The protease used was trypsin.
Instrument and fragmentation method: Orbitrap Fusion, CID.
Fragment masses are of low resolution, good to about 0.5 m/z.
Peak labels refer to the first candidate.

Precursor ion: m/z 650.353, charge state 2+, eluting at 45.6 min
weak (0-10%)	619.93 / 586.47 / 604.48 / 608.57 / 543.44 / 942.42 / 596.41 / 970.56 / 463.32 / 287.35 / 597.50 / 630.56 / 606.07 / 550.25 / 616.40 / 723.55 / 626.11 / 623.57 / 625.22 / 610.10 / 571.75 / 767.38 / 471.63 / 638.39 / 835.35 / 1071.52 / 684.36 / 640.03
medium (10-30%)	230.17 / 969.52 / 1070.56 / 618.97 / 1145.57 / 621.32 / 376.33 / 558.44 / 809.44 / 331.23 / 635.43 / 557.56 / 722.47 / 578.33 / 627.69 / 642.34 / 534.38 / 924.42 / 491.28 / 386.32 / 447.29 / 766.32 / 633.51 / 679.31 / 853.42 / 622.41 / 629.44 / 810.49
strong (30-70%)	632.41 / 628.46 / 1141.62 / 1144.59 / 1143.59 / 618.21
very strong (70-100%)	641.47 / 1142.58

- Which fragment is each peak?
  y1 at 376.33 | y2 at 447.29 | y3 at 534.38 | y4 at 621.32 | y5 at 722.47 | y6 at 809.44 | y7 at 969.52 | b1 at 331.23 | b2 at 491.28 | b3 at 578.33 | b4 at 679.31 | b5 at 766.32 | b6 at 853.42 | b7 at 924.42 | b6-18 at 835.35 | a2 at 463.32 | a3 at 550.25 | prec-18^2 at 641.47 | y4 iso1 at 622.41 | y5 iso1 at 723.55 | b5 iso1 at 767.38 | y6 iso1 at 810.49 | y7 iso1 at 970.56

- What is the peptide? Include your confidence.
  (+229.16)-TC(+57.02)STSSAK(+229.16) [high]

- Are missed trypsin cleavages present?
  None.

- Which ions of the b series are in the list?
  b1, b2, b3, b4, b5, b6 and b7.